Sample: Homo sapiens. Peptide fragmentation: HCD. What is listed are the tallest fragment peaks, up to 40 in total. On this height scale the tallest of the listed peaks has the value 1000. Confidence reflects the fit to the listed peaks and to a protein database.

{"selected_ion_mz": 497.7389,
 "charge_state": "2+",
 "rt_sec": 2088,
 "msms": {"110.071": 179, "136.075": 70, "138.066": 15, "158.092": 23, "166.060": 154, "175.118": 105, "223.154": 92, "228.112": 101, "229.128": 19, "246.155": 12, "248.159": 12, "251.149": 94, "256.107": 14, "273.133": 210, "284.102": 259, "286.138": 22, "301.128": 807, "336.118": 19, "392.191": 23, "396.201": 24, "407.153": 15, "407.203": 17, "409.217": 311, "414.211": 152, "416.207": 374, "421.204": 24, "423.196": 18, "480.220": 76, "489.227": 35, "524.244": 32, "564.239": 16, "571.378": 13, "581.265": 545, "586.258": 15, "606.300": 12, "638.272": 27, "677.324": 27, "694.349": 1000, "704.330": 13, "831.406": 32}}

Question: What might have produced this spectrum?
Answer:
- YHLGDYAR, probability 0.99

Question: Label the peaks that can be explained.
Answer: {"175.118": "y1", "246.155": "y2", "409.217": "y3", "524.244": "y4", "581.265": "y5", "694.349": "y6", "831.406": "y7", "416.207": "y7²⁺", "301.128": "b2", "414.211": "b3", "586.258": "b5", "158.092": "y1-NH3", "229.128": "y2-NH3", "392.191": "y3-NH3", "564.239": "y5-NH3", "677.324": "y6-NH3", "407.203": "y7-H2O²⁺", "396.201": "b3-H2O", "273.133": "a2", "489.227": "precursor-NH3²⁺", "223.154": "internal HL-CO", "251.149": "internal HL", "286.138": "internal LGD", "336.118": "internal GDY", "407.153": "internal GDYA", "423.196": "internal HLGD", "110.071": "Imm-H", "136.075": "Imm-Y"}

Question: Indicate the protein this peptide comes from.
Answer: Tetratricopeptide repeat protein 9B (TTC9B, Q8N6N2), residues 182 to 189.

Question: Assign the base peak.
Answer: The ion y6 gives the peak at m/z 694.349; it corresponds to the last 6 residues (LGDYAR), charge 1+.